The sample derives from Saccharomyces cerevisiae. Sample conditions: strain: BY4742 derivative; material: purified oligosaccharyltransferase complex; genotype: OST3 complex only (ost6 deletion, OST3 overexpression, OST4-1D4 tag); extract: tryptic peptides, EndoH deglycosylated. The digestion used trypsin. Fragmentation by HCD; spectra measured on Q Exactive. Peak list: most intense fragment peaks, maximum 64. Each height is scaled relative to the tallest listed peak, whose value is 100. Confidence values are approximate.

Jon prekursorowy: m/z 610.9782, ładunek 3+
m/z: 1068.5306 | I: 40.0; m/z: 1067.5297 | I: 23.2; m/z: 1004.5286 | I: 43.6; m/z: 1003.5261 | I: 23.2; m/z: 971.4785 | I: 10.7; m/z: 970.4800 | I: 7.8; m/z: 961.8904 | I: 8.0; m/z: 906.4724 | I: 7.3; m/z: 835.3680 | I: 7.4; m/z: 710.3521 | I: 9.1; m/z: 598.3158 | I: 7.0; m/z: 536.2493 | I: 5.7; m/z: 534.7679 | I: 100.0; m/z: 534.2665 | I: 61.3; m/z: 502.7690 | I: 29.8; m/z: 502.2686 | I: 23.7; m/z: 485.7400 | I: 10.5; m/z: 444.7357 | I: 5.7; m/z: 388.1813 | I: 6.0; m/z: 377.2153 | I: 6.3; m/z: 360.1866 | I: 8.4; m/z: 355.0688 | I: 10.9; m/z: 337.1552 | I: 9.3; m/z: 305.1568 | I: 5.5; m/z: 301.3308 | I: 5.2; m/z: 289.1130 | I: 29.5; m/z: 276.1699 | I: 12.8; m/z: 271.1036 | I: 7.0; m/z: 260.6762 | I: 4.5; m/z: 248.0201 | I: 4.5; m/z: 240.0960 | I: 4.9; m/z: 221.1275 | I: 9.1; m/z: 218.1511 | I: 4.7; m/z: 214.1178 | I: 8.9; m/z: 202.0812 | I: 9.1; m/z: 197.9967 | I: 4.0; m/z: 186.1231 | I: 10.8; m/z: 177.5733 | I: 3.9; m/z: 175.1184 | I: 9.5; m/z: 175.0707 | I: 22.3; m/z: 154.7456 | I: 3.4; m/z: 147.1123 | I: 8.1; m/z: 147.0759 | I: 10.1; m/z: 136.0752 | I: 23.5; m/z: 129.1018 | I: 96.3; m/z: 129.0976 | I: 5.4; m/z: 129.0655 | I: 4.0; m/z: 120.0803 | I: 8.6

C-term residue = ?
R (arginine).

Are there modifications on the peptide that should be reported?
Yes, namely oxidation on M14.

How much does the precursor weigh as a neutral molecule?
The m/z less the proton mass (1.00728), all multiplied by 3, is 1829.913 Da.

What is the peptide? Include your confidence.
1. SSNVTFKPPVTHDM(+15.99)VR	confident, 99%

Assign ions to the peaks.
F immonium = 120.0803; a2 = 147.0759; b2 = 175.0707; y1 = 175.1184; b3-H2O = 271.1036; b3 = 289.1130; y5-CH4SO++ = 305.1568; y5++ = 337.1552; a4 = 360.1866; TFK internal = 377.2153; b4 = 388.1813; y8++ = 485.7400; y9-CH4SO++ = 502.2686; y9-CH4SO++ iso1 = 502.7690; y9++ = 534.2665; y4 = 536.2493; y10++ = 598.3158; y6-CH4SO = 710.3521; y8-CH4SO = 906.4724; y8 = 970.4800; y9-CH4SO = 1003.5261; y9 = 1067.5297

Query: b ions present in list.
b2, b3 and b4.

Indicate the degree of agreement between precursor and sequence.
m/z (calc) = 610.9771; error = +1.8 ppm.

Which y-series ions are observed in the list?
y1, y4, y5, y8, y9 and y10.